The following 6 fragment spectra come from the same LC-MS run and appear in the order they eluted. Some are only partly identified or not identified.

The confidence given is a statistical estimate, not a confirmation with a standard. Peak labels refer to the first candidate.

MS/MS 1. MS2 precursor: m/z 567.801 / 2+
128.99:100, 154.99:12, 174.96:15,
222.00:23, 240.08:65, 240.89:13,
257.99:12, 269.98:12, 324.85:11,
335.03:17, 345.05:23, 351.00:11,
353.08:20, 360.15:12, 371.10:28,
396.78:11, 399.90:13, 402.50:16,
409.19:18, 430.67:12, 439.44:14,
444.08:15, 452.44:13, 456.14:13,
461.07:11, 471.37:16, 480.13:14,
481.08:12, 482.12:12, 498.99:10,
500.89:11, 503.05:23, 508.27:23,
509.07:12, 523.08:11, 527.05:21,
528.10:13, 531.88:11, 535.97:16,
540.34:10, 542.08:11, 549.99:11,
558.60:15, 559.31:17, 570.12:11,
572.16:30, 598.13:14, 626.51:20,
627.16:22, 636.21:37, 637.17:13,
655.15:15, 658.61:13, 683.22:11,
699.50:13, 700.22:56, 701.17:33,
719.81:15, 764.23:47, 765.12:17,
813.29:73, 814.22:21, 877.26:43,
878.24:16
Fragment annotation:
y1 174.96
b2-H2O 240.08
b2 257.99
b3-H2O 353.08
b3 371.10
y3 409.19
y4 508.27
precursor-H2O^2+ 558.60
b5 627.16
y5 636.21
y5 isotope 637.17
y6 764.23
y6 isotope 765.12
y7 877.26
y7 isotope 878.24
First choice: EKLQQVM(+15.99)SR - very strong

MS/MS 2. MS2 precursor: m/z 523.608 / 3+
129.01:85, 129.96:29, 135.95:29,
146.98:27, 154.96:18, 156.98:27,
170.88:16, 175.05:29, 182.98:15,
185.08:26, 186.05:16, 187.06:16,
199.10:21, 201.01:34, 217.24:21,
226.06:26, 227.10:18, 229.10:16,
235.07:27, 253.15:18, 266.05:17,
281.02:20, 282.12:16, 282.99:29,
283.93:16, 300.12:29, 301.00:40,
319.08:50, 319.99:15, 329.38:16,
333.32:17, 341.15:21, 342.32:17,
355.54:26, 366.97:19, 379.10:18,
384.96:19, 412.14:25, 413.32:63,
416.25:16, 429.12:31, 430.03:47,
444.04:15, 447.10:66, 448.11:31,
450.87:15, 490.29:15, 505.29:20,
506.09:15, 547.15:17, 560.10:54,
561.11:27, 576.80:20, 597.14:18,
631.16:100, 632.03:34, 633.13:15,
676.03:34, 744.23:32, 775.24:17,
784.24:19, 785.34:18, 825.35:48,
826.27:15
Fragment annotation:
y1-H2O 129.01
y1 146.98
b2 266.05
y3 319.08
b6^2+ 355.54
b3 379.10
b7^2+ 413.32
y8^2+ 430.03
y4 447.10
b9^2+ 505.29
y5 560.10
y5 isotope 561.11
y6 631.16
y6 isotope 632.03
y7 744.23
b7 825.35
b7 isotope 826.27
First choice: HKLMEADIAIQGDK - very strong

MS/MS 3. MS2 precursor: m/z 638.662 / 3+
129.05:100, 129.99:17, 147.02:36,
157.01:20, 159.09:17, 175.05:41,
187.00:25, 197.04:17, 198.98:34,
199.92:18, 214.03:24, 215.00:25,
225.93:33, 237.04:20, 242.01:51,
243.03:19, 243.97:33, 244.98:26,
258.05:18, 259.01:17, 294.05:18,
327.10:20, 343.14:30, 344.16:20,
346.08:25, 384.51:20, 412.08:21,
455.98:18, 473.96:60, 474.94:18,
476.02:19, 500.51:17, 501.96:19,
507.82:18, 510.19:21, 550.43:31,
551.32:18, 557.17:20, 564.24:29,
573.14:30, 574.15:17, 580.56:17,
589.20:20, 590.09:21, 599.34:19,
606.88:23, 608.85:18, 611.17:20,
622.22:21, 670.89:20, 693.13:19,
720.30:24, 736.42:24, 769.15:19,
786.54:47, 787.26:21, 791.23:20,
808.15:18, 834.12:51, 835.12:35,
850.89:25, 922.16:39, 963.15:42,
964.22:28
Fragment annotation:
y1-H2O 157.01
y1 175.05
a2 187.00
b2-H2O 197.04
b2 215.00
y3-H2O 327.10
b3 343.14
y4 473.96
y4 isotope 474.94
b8^2+ 476.02
y9^2+ 550.43
b5 557.17
y5 573.14
y6 720.30
y13^2+ 786.54
y7 834.12
y7 isotope 835.12
y8 963.15
y8 isotope 964.22
First choice: VDKTLEQHENFVEVAR - very strong

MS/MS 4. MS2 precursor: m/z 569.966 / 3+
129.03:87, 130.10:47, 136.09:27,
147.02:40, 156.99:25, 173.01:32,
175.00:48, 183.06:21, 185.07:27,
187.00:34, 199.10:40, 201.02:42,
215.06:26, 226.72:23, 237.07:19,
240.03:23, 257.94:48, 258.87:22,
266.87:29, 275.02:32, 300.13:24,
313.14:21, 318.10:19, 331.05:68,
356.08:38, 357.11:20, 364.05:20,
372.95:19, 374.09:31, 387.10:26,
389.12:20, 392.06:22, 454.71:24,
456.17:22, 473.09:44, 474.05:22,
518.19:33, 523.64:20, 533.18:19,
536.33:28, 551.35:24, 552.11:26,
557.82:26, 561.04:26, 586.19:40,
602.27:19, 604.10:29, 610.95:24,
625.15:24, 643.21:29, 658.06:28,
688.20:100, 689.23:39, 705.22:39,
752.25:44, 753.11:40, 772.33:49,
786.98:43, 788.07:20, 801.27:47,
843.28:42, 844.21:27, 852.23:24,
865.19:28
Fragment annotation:
y1-H2O 156.99
y1 175.00
b4^2+ 237.07
b2 275.02
b3-H2O 356.08
b3 374.09
b7^2+ 387.10
y3 389.12
b4 473.09
y4 518.19
y9^2+ 533.18
b5 586.19
b6 643.21
y6 752.25
b7 772.33
b8 843.28
b8 isotope 844.21
First choice: HHVVLGEALSM(+15.99)ETLR - very strong

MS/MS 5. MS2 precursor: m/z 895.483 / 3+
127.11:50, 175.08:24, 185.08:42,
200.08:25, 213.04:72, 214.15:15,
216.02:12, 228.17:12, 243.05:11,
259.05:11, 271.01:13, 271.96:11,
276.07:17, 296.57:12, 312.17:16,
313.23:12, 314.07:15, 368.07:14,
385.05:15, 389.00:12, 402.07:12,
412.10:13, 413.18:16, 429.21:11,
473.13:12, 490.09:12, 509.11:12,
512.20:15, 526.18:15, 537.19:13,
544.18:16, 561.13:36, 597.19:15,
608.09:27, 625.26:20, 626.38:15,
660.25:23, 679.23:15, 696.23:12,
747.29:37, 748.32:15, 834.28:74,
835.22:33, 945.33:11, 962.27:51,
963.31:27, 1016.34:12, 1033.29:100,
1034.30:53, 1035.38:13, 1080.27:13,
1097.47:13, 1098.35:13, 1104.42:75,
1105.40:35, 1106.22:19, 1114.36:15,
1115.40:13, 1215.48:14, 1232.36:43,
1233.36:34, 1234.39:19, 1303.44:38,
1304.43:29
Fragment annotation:
y1 175.08
a2 185.08
b2 213.04
y5^2+ 312.17
b4 413.18
b5 526.18
y18^2+ 1080.27
First choice: (+42.01)-AVISLLFLAVM(+15.99)YVVHHPLM(+15.99)VSDR - weak or HKASAAPGKNASGEDEVLLGARPRPR - very weak

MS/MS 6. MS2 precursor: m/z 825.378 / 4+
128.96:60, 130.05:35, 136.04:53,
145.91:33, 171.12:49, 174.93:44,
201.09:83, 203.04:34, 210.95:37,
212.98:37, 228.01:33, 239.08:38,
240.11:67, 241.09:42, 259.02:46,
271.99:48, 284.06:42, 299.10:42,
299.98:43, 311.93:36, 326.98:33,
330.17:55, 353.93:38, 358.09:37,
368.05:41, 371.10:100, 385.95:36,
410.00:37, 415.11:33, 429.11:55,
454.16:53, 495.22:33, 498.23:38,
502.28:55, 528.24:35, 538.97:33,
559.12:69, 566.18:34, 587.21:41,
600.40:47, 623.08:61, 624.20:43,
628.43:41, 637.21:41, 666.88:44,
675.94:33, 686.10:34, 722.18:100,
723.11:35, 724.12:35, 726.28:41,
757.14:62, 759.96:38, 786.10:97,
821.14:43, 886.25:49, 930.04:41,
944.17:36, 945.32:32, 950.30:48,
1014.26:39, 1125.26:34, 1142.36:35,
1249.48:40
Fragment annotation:
imm Y 136.04
y1 174.93
y2 271.99
b3 299.98
b4 415.11
y4 566.18
y5 623.08
y6 786.10
y8 1014.26
y9 1142.36
First choice: VAEDLESEGLMAEEVQAVQQQEVYGM(+15.99)M(+15.99)PR - strong

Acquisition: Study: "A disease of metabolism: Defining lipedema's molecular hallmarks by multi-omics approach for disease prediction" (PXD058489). This one is from Homo sapiens. Experimental condition: run type: fraction series; material: subcutaneous adipose tissue; fraction: gel slice 1. Enzymatic digestion was performed using trypsin. The instrument used was Orbitrap Fusion Lumos. Low-resolution MS/MS; allow 0.5 m/z on fragment masses.